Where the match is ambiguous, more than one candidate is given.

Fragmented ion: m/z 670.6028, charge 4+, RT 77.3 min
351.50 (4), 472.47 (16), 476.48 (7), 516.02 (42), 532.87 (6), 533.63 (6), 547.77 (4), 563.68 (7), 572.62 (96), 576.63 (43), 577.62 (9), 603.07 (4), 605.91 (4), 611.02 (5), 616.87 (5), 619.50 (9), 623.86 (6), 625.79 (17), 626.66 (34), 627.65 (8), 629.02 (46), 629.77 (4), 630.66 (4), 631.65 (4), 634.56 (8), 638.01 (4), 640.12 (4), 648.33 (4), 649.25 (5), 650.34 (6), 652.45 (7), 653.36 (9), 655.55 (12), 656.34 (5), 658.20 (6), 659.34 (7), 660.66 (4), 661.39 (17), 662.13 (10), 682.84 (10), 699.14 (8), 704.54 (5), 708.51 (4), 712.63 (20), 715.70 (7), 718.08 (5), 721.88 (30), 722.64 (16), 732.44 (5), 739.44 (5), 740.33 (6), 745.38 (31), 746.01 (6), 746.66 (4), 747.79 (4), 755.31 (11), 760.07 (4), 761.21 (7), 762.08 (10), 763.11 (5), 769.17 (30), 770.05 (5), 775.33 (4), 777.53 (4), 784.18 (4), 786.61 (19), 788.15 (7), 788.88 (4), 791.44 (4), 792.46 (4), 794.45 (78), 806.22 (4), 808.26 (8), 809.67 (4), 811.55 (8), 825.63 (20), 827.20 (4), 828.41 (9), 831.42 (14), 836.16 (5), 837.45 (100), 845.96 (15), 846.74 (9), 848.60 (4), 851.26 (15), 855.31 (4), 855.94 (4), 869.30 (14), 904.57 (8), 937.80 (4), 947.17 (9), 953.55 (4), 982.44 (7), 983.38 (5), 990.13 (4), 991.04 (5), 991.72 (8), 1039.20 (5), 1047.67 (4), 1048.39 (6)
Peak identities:
* 472.47 = y7²⁺
* 516.02 = y8²⁺ +S
* 572.62 = y9²⁺ +L
* 629.02 = y10²⁺ +L
* 721.88 = y11²⁺ +W
* 786.61 = y12²⁺ +E
* 851.26 = y13²⁺ +E
* 745.38 = y18³⁺
* 794.45 = y19³⁺ +F
* 837.45 = y20³⁺ +E
* 775.33 = b7
* 619.50 = b11²⁺
* 712.63 = b12²⁺ +W
* 769.17 = b13²⁺ +L
* 825.63 = b14²⁺ +L
* 755.31 = b19³⁺
Peptide: GLEFAEKGFEEWLLSELQRLER, probability 0.99
Formula: C122H187N31O37 | Theoretical neutral mass: 2678.3704 Da | Explained intensity: 48% | Order not fixed by the main ion series: G1-L2, A5-K7, G8-F9, E16-R19, L20-R22

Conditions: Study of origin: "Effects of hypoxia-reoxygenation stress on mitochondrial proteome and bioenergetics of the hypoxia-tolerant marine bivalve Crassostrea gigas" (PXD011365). Origin (species): Magallana gigas. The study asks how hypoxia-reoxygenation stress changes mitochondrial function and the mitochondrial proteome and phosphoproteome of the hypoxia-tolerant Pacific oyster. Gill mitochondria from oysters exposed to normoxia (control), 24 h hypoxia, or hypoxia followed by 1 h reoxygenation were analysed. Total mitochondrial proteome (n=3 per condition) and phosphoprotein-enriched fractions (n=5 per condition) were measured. Protease for the digest: trypsin. Acquired with CID fragmentation. Low-resolution MS/MS; allow 0.5 m/z on fragment masses.